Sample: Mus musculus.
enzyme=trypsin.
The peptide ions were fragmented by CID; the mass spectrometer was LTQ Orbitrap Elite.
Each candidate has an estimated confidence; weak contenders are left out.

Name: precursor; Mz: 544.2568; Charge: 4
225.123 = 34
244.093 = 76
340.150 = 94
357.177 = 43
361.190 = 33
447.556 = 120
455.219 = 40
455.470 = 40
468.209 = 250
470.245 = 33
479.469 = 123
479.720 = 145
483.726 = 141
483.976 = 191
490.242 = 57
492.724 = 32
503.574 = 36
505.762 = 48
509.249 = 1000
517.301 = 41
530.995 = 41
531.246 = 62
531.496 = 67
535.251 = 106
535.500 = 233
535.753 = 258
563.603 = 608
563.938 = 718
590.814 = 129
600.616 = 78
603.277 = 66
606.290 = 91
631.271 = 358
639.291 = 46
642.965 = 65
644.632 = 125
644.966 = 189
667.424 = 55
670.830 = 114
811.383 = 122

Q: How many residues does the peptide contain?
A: 18 amino acid residues.

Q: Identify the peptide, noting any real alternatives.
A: ELDQYGQC(cam)VAAKPESWHR (high)

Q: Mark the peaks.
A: {"y(6)": 811.383, "y(7)^2 +K": 470.245, "y(8)^2 +A": 505.762, "y(9)^3 +A": 361.190, "y(10)^2 +V": 590.814, "y(11)^2 +C(cam)": 670.830, "y(11)^3": 447.556, "y(12)^3 +Q": 490.242, "y(13)^3 +G": 509.249, "y(14)^3 +Y": 563.603, "y(15)^3 +Q": 606.290, "y(16)^3 +D": 644.632, "y(16)^4": 483.726, "b(2)-H2O": 225.123, "b(3)-H2O": 340.150, "b(4)-H2O": 468.209, "b(5)-H2O": 631.271, "int. DQ": 244.093, "int. LDQ": 357.177, "y(16)^4 isotope": 483.976, "y(14)^3 isotope": 563.938, "y(16)^3 isotope": 644.966}